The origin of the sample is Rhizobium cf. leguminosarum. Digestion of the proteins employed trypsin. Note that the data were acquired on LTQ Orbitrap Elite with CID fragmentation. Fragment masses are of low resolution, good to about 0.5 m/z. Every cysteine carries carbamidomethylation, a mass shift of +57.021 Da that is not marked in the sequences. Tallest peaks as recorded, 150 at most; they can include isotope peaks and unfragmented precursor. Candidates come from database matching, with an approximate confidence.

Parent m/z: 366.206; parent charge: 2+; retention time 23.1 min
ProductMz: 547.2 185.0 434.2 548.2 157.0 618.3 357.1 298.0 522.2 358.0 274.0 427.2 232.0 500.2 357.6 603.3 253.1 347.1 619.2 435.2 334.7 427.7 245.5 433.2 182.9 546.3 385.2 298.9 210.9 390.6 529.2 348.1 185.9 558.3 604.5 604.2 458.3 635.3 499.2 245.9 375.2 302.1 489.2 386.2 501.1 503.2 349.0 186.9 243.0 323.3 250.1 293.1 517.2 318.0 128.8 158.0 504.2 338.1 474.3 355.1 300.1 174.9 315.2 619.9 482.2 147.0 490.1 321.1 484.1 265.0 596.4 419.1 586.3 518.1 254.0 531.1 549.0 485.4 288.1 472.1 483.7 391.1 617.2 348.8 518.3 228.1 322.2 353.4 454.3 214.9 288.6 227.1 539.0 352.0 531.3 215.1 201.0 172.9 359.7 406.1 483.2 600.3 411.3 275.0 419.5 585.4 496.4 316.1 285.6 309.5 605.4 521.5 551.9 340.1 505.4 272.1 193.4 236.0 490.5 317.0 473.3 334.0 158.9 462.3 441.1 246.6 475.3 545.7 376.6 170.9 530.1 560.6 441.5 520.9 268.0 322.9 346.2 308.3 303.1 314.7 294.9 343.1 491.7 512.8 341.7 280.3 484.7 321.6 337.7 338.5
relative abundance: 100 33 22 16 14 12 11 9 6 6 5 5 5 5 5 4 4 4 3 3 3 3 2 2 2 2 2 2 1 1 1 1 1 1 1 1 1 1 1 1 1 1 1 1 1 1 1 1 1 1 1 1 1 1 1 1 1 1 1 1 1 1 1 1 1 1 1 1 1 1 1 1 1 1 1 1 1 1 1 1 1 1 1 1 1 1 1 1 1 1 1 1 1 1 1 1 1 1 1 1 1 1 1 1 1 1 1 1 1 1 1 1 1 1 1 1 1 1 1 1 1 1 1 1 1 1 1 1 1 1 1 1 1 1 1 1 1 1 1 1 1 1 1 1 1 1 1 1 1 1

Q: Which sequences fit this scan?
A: IALSDGR
Certainty: 99%

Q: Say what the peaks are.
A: 157.0 -> a2 or y1-18, 185.0 -> b2, 232.0 -> y2, 274.0 -> y5^2+, 298.0 -> b3, 347.1 -> y3, 357.1 -> precursor-18^2+, 434.2 -> y4, 435.2 -> y4 M+1, 500.2 -> b5, 501.1 -> b5 M+1, 547.2 -> y5, 548.2 -> y5 M+1, 618.3 -> y6, 619.2 -> y6 M+1

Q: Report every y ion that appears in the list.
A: y2, y3, y4, y5 and y6.